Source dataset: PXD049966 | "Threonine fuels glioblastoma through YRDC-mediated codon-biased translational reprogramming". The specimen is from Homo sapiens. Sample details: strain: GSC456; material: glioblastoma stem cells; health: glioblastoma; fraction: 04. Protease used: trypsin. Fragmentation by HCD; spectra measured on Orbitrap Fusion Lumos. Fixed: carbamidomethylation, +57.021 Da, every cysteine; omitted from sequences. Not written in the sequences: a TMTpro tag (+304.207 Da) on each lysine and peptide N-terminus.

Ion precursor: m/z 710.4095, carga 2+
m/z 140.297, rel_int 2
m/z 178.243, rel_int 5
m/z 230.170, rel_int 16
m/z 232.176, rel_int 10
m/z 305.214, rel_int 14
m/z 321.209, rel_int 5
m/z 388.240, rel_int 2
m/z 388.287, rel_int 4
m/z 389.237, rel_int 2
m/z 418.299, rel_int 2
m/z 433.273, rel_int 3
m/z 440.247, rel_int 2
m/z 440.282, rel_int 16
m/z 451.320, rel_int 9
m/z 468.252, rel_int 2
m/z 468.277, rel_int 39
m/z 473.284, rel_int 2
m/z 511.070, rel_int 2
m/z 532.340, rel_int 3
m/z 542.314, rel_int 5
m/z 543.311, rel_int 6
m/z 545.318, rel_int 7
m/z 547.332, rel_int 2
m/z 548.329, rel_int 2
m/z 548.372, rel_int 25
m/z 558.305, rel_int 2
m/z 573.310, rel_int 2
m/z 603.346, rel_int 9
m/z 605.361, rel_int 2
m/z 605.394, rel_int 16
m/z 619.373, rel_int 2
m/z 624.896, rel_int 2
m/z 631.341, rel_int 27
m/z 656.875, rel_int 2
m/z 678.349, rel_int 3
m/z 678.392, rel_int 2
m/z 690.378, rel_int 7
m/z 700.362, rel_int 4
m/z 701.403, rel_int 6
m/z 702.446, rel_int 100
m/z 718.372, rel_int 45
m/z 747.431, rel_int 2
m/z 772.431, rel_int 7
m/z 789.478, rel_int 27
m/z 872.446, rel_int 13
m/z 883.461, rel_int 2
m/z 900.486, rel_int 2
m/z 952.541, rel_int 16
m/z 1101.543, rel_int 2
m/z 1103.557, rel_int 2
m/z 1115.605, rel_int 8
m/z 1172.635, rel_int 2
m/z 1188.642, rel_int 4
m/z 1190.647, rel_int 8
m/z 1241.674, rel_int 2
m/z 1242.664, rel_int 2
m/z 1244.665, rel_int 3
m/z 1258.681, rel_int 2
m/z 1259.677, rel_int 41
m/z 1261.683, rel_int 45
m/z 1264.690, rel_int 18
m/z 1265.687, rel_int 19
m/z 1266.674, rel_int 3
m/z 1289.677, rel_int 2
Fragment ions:
451.32: y1
548.37: y2
605.39: y3
702.45: y4
789.48: y5
952.54: y6
468.28: b1
631.34: b2
718.37: b3
872.45: b5
700.36: b3-H2O
440.28: a1
603.35: a2
690.38: a3
701.40: prec-H2O 2+
305.21: cleaved tag
Sequences that fit:
1) YYSPGPK [0.99]
Theoretical neutral mass: 1418.8055 Da
Share of listed intensity explained: 58%
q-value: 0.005
Protein: Protein SCO1 homolog, mitochondrial (SCO1, O75880)
Protein positions: 244-250
Species: Homo sapiens
Measured neutral mass: 1418.804 Da
Order not shown by the fragments: none